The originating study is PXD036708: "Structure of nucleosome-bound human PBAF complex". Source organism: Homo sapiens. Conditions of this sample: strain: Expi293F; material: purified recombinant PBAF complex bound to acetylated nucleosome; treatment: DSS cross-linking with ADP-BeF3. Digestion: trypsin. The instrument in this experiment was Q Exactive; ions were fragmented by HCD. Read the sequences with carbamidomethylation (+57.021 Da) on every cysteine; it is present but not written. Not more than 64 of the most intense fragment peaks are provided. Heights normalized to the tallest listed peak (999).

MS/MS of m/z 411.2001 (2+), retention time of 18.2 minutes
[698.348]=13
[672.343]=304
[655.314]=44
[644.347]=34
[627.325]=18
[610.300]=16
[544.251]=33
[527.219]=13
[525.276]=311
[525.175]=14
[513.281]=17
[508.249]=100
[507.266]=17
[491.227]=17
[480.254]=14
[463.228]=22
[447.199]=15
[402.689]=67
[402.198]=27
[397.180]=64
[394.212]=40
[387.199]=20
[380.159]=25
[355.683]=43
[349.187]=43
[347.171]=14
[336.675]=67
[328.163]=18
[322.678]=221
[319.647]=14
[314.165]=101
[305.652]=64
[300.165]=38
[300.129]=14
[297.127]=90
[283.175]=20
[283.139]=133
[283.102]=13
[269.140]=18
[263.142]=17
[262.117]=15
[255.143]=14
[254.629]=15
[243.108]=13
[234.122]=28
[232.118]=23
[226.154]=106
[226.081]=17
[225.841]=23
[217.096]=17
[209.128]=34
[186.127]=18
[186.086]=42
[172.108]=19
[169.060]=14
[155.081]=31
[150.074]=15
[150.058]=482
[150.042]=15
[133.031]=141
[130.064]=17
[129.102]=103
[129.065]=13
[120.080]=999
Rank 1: KPGQNFM
Conf.: 75%
Also possible: something else [25%]
Precursor neutral mass: 820.386 Da
Peak labels: 150.058 is y1, 297.127 is y2, 226.154 is b2, 283.175 is b3, 525.276 is b5, 263.142 is b5++, 672.343 is b6, 336.675 is b6++, 209.128 is b2-NH3, 507.266 is b5-H2O, 508.249 is b5-NH3, 254.629 is b5-NH3++, 655.314 is b6-NH3, 328.163 is b6-NH3++, 644.347 is a6, 402.198 is prec-H2O++, 402.689 is prec-NH3++, 155.081 is PG internal, 186.086 is GQ internal, 234.122 is NF-CO internal, 243.108 is QN internal, 262.117 is NF internal, 283.139 is PGQ internal, 300.129 is GQN internal, 397.180 is PGQN internal, 447.199 is GQNF internal, 544.251 is PGQNF internal, 120.080 is Imm-F